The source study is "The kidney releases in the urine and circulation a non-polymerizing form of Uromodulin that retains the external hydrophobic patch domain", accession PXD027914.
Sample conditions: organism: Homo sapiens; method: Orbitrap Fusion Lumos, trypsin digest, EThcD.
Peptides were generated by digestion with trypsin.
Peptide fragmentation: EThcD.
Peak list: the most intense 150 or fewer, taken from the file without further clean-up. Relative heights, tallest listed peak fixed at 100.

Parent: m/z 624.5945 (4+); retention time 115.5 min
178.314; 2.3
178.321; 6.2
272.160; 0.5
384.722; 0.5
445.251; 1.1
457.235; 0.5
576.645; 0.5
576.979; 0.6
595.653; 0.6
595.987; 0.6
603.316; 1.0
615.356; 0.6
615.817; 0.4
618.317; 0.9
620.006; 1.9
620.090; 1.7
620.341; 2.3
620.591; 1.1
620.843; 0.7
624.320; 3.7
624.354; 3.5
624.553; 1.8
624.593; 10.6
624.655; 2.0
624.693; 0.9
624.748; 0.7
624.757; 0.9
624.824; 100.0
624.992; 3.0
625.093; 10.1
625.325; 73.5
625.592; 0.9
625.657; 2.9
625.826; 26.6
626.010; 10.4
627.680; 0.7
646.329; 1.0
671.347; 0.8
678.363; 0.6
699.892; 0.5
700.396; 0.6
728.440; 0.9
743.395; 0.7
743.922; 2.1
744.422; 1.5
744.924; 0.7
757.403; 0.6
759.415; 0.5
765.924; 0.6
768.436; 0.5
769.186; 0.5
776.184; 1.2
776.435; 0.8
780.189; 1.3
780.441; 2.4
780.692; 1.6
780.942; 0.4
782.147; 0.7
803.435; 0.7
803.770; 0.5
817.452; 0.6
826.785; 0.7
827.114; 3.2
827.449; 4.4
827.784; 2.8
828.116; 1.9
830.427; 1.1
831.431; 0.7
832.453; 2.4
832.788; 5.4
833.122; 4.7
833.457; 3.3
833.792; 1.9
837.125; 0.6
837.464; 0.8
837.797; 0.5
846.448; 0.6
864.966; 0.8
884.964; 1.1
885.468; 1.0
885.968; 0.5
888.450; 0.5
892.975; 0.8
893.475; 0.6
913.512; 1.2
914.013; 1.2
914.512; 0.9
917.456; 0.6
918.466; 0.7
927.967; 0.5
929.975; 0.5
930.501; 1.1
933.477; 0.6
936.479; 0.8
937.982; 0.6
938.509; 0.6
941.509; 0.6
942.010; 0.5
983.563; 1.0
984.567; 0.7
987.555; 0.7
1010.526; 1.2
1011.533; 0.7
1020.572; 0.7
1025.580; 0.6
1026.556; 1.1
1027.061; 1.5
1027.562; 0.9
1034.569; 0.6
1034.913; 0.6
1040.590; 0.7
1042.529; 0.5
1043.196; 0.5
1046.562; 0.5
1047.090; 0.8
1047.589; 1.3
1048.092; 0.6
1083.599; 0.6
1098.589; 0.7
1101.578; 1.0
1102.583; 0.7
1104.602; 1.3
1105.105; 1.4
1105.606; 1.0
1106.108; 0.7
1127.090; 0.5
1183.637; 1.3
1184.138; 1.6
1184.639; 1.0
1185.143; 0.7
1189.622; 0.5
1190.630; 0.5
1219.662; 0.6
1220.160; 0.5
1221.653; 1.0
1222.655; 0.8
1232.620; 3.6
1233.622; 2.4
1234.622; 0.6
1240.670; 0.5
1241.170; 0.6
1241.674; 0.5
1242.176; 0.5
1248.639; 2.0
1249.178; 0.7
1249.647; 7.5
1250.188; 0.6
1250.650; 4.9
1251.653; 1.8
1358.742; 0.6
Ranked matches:
  ARAELGLGPTDLFKLPEAPVDTGK, probability 0.99
Formula: C112H183N29O35 | Matched intensity: 18% | Cleavages seen: 14 of 23
Fragment matches: y9^2+ 457.235 | y16^3+ 576.645 | y17^2+ 892.975 | y17^3+ 595.653 | y20^2+ 1034.569 | z7 671.347 | z10 1010.526 | z13^2+ 699.892 | z14^2+ 757.403 | z17^2+ 884.964 | z18^2+ 941.509 | z23^3+ 803.435 | b8 768.436 | b8^2+ 384.722 | c4 445.251 | c6 615.356 | c7 728.440 | c10 983.563 | c11 1098.589 | c13 1358.742 | c14^2+ 743.922 | c17^2+ 913.512 | c20^2+ 1047.090 | c21^2+ 1104.602 | c23^2+ 1183.637 | z10+H 1011.533 | parent-H2O^4+ 620.090 | parent^4+ 624.593 | parent^3+ 832.453 | y16^3+ iso1 576.979 | y17^3+ iso1 595.987 | parent-H2O^4+ iso1 620.341 | parent-H2O^4+ iso2 620.591 | parent-H2O^4+ iso3 620.843 | z13^2+ iso1 700.396 | c14^2+ iso1 744.422 | c14^2+ iso2 744.924 | z23^3+ iso1 803.770 | parent^3+ iso1 832.788 | parent^3+ iso2 833.122 | parent^3+ iso3 833.457 | z17^2+ iso1 885.468 | z17^2+ iso2 885.968 | y17^2+ iso1 893.475 | c17^2+ iso1 914.013 | c17^2+ iso2 914.512 | z18^2+ iso1 942.010 | c10 iso1 984.567 | c20^2+ iso1 1047.589 | c20^2+ iso2 1048.092 | c21^2+ iso1 1105.105 | c21^2+ iso2 1105.606 | c21^2+ iso3 1106.108 | c23^2+ iso1 1184.138 | c23^2+ iso2 1184.639 | c23^2+ iso3 1185.143